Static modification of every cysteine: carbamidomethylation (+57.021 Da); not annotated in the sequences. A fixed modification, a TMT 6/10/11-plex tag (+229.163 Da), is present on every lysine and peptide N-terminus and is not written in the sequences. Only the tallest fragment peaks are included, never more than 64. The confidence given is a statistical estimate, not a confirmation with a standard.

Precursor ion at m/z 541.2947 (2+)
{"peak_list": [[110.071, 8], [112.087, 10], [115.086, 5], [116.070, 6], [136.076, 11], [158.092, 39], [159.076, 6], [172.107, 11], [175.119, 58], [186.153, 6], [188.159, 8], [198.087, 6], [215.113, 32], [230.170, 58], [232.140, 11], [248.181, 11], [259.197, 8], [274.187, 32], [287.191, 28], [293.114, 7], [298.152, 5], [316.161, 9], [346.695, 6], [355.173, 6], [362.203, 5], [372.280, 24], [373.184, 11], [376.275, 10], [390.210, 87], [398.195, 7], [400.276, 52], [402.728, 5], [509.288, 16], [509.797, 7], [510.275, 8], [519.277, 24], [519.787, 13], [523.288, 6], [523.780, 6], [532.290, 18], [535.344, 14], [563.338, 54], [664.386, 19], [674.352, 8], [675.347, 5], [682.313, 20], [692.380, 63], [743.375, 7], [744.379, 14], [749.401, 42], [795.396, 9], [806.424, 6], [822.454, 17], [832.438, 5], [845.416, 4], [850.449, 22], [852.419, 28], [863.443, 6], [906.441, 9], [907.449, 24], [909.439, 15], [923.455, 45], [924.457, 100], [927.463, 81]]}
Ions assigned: 175.119 = y1 +R | 232.140 = y2 +G | 390.210 = y4 +GT | 682.313 = y6 +YE | 795.396 = y7 +L | 287.191 = b1 +G | 400.276 = b2 +L | 563.338 = b3 +Y | 692.380 = b4 +E | 749.401 = b5 +G | 850.449 = b6 +T | 158.092 = y1-NH3 | 215.113 = y2-NH3 | 316.161 = y3-NH3 | 373.184 = y4-NH3 | 832.438 = b6-H2O | 259.197 = a1 | 372.280 = a2 | 535.344 = a3 | 664.386 = a4 | 822.454 = a6 | 532.290 = precursor-H2O++ | 159.076 = internal GT | 293.114 = internal YE | 112.087 = immonium R-NH3 | 136.076 = immonium Y | 230.170 = whole tag
Best hit: GLYEGTGR
Probability: 0.99
Also possible: none in contention
Modifications: only the fixed ones
Elemental formula: C44[13C]4H77N12[15N]O15
Monoisotopic mass: 1080.5767 Da
Precursor mass error: -1.7 ppm

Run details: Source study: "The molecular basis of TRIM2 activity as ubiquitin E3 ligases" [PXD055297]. Species listed for the study: Homo sapiens and Mus musculus. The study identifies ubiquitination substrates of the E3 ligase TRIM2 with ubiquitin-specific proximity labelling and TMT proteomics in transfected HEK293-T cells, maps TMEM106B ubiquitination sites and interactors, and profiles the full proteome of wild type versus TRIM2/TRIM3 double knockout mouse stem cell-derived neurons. Conditions of this sample: method: TMT isobaric labelling, high pH reversed-phase fractionation, nanoLC-MS/MS DDA; fraction: fraction 7. The digesting enzyme was trypsin. Fragmentation mode: HCD.